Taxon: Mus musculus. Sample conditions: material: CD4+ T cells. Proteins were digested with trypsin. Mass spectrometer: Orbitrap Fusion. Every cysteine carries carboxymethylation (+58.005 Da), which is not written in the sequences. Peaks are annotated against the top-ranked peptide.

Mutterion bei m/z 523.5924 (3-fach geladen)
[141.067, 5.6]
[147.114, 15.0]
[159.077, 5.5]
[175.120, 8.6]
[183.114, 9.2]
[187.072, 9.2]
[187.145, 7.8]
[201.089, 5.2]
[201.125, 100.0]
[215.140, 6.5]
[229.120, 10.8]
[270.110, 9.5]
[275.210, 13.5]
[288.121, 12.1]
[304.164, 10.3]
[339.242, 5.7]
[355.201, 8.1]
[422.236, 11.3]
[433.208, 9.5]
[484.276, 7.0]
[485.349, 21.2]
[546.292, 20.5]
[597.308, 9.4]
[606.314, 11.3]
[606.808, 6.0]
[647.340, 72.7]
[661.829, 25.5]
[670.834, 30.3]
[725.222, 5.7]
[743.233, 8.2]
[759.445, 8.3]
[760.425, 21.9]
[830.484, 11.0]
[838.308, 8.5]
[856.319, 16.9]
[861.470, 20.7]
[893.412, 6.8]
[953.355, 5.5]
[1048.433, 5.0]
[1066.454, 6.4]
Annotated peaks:
147.114	y1
275.210	y2
485.349	y4
759.445	y6
830.484	y7
484.276	y8^2
606.314	y10^2
670.834	y11^2
229.120	b2
597.308	y10-H2O^2
661.829	y11-H2O^2
201.125	a2
339.242	int. PIK
Peptide: DLEEDHACIPIKK
P(correct): 99%
Other candidates: none
Theoretical neutral mass: 1567.7552 Da; Error: +0.1 ppm; Protein: Elongation factor 2 (Eef2, P58252); Location: 560-572
Likely co-fragmented peptide: ADTLTLEER, charge 2, m/z 524.27; its peaks: y1 175.120, b2 187.072, b3 288.121, y2 304.164, y3 433.208, y4 546.292, y5 647.340, y6 760.425, y7 861.470